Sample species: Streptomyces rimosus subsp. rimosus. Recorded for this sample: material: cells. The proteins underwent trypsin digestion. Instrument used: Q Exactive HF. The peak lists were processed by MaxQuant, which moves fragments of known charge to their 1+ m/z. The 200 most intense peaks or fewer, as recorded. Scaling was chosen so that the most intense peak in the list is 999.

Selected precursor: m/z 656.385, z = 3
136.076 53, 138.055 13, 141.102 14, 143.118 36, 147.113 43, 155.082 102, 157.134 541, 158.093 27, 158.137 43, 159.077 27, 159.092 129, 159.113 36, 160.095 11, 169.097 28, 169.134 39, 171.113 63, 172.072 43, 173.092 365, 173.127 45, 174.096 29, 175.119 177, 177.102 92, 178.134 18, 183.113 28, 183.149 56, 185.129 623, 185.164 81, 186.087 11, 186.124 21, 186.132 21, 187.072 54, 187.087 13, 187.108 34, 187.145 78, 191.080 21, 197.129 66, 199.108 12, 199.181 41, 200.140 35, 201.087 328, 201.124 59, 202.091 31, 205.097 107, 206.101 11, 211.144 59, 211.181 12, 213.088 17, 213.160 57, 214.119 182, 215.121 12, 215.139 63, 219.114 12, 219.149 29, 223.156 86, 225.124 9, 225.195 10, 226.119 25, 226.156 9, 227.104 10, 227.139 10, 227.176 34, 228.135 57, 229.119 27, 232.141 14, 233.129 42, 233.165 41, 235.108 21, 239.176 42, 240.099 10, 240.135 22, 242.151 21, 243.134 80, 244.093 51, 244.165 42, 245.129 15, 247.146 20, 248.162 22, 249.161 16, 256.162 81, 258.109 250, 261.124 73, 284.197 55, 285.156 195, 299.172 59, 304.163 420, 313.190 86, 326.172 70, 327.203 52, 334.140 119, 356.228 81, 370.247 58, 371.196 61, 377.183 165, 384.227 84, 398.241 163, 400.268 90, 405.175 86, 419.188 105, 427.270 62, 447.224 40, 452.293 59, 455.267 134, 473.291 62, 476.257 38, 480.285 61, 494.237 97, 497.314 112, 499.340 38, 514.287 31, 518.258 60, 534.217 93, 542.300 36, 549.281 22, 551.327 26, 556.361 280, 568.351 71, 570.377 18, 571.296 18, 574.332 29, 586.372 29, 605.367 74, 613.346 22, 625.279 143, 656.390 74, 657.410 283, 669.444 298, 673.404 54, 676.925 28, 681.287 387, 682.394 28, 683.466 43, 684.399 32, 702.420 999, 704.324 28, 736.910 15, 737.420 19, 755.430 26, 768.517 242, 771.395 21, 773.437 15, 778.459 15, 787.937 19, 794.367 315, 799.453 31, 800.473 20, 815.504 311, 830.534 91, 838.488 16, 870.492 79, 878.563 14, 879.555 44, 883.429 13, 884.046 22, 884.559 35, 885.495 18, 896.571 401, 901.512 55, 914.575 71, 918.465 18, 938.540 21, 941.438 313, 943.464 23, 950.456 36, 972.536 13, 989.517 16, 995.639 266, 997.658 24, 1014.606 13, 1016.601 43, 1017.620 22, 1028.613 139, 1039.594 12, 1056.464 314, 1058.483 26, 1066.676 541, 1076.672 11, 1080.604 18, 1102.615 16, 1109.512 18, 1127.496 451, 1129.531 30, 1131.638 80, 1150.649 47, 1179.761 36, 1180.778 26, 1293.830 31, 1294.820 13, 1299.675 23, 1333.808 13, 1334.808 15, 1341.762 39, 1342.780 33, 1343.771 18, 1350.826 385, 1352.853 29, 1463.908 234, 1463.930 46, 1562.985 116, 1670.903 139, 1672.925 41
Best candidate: AEGFVIGNIAVQVIGVRPK
How sure: near certain
PTMs: none | Calculated mass: 1966.1364 Da | Cleavages seen: 16 of 18 | Protein match: 2-C-methyl-D-erythritol 2,4-cyclodiphosphate synthase (ispF, A0ABY3Z2G8) | Residues: 99-117 | Species: Streptomyces rimosus | Neutral mass: 1966.133 Da | Order taken from the database: A1-E2, G7-N8
Peaks accounted for:
147.113,y1
173.092,a2
174.096,a2 isotope
201.087,b2
202.091,b2 isotope
226.156,y2-H2O
227.139,y2-NH3
240.099,b3-H2O
244.165,y2
258.109,b3
284.197,IAV internal
285.156,IGN internal
299.172,NIA internal
327.203,VQV internal
334.140,EGF internal
377.183,a4
384.227,VIGN internal
398.241,IGNI internal
400.268,y3
405.175,b4
499.340,y4
556.361,y5
656.390,parent^3+
669.444,y6
768.517,y7
879.555,y8-NH3
884.046,y17^2+
896.571,y8
995.639,y9
1066.676,y10
1179.761,y11
1333.808,y13-NH3
1334.808,y13-NH3 isotope
1350.826,y13
1463.908,y14
1562.985,y15